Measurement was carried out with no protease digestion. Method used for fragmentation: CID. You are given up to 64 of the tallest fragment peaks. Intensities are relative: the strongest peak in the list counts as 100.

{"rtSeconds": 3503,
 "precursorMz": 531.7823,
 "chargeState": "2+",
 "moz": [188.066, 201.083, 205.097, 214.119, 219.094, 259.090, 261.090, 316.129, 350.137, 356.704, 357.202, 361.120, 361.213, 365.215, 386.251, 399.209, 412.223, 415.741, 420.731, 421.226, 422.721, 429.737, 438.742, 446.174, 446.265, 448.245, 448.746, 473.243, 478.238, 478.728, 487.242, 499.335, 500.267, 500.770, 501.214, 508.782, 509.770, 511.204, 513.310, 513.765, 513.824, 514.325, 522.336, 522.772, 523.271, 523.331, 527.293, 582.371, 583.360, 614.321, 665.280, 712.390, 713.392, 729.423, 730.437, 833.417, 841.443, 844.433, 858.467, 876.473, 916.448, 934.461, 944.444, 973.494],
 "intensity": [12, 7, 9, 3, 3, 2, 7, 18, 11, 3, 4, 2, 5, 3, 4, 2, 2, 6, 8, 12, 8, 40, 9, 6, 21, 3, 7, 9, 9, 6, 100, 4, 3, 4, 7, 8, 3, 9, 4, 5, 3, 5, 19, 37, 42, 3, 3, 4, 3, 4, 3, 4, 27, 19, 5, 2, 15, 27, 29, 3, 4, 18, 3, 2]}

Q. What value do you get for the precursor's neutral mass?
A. (m/z − 1.00728) × 2 = 1061.550 Da.

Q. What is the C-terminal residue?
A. W, that is, tryptophan.

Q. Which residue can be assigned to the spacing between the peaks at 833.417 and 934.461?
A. The match is threonine (T): gap 101.044, residue mass 101.048.

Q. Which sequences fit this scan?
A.
* KTRITEEW (99%)

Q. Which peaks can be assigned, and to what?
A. 205.097 y_1+, 833.417 y_6+, 934.461 y_7+, 386.251 b_3+, 499.335 b_4+, 729.423 b_6+, 365.215 b_6++, 858.467 b_7+, 429.737 b_7++, 316.129 y_2-H2O+, 916.448 y_7-H2O+, 582.371 b_5-H2O+, 583.360 b_5-NH3+, 356.704 b_6-NH3++, 841.443 b_7-NH3+, 420.731 b_7-H2O++, 421.226 b_7-NH3++, 522.772 parent-H2O++, 523.271 parent-NH3++, 259.090 int(EE)

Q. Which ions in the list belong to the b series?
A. b3, b4, b6 and b7.

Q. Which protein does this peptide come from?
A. FYVE, RhoGEF and PH domain-containing protein 3 (FGD3, Q5JSP0), residues 220 to 227.